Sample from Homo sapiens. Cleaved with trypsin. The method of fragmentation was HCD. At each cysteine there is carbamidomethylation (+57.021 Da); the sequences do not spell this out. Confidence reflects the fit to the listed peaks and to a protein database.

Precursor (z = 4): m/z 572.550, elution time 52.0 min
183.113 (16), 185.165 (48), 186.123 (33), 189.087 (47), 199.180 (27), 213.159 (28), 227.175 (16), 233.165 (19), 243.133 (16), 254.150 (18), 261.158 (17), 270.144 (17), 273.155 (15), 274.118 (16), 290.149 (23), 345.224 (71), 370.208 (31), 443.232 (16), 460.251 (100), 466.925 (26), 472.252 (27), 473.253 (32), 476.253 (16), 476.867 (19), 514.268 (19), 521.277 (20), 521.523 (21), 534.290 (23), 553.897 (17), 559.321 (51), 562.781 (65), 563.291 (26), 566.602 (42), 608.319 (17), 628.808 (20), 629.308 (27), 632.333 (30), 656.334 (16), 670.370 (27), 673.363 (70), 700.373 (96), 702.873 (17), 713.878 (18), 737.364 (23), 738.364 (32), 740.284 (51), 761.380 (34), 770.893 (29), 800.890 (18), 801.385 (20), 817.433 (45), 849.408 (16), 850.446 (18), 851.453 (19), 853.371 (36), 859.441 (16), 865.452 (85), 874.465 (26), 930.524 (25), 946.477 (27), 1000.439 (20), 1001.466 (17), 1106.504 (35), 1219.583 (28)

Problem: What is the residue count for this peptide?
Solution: 21 amino acid residues.

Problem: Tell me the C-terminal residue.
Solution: Arginine, i.e. R.

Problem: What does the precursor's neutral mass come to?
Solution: Neutral mass = 4 × (m/z − 1.00728) = 2286.171 Da.

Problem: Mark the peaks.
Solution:
345.224  y3 +GLR
460.251  y4 +D
559.321  y5 +V
673.363  y6 +N
859.441  y7 +W
946.477  y8 +S
1106.504  y9 +C
1219.583  y10 +I
521.277  y13³⁺ +TLK
865.452  y15²⁺ +PA
700.373  y19³⁺
189.087  b2 +TS
656.334  y6-NH3
270.144  int. PAT
273.155  int. SGK
370.208  int. PSGK

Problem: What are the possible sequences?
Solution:
#1 TSPSGKPATLKICSWNVDGLR | high, 99%

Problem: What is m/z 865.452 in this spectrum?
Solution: Peak m/z 865.452 -> y15²⁺: the last 15 residues (PATLKICSWNVDGLR), charge 2+.

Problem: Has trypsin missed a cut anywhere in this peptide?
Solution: The chain stayed uncut after K11, which makes 1.